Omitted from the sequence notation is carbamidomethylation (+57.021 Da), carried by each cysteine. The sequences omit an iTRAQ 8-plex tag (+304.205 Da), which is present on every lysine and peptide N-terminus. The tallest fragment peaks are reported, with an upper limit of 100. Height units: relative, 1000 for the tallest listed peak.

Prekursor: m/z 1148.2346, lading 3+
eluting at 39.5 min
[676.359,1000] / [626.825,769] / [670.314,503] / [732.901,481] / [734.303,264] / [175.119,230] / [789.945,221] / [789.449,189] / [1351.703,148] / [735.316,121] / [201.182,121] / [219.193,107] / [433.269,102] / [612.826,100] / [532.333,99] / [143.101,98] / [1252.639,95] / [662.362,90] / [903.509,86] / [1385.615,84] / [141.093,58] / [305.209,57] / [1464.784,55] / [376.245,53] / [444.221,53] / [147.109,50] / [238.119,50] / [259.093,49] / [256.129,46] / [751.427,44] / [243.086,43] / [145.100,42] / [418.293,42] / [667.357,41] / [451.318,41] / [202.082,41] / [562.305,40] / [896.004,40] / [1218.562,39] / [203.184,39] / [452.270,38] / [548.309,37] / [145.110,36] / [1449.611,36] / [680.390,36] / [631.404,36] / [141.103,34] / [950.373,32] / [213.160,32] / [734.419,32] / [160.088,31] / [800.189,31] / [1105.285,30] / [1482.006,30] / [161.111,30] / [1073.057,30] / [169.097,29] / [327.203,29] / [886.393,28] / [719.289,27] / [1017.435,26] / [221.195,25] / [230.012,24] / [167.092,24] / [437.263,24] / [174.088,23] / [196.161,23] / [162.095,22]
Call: ALREEGYEVILVNSNPASIMTDPEM[Oxidation]ADR via the M+2 peak
Confidence: 85%
Chemical formula: C139[13C]7H238N39[15N]O51S2
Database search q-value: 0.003
Organism: Microcystis aeruginosa
Observed mass: 3441.682 Da (M+2 peak)
What each peak is: 141.103 is internal-PA-CO | 169.097 is internal-PA | 174.088 is internal-NS-CO | 175.119 is y1+ | 202.082 is internal-NS | 213.160 is internal-VI | 238.119 is internal-PAS-H2O | 256.129 is internal-PAS | 259.093 is internal-EE | 305.209 is intact tag | 327.203 is internal-LVN | 376.245 is b1+ | 444.221 is y4-CH4SO+ | 452.270 is b5++ | 562.305 is b7++ | 626.825 is b8++ | 667.357 is b9-H2O++ | 670.314 is y6-CH4SO+ | 676.359 is b9++ | 732.901 is b10++ | 734.303 is y6+ | 789.449 is b11++ | 789.945 is b11++ 13C | 896.004 is b13++ | 903.509 is b5+ | 950.373 is y8+ | 1252.639 is b8+ | 1351.703 is b9+ | 1449.611 is y13+ | 1464.784 is b10+

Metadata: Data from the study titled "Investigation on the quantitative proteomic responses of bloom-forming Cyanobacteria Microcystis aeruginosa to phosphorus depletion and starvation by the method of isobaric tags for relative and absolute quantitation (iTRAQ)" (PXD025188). In terms of species, the sample is from Microcystis aeruginosa. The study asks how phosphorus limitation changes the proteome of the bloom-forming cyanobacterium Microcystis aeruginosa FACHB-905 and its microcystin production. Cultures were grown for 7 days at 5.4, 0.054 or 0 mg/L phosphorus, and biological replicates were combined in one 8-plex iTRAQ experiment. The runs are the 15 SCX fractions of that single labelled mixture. Recorded for this sample: strain: FACHB-905; material: cells; medium: BG-11 with varied phosphorus; time: 7 days; mixed conditions: phosphorus 5.4 mg/L (2 replicates), 0.054 mg/L (3 replicates), 0 mg/L (3 replicates); fraction: SCX fraction 8. Digestion protease: trypsin. Instrument and fragmentation method: Q Exactive HF, HCD.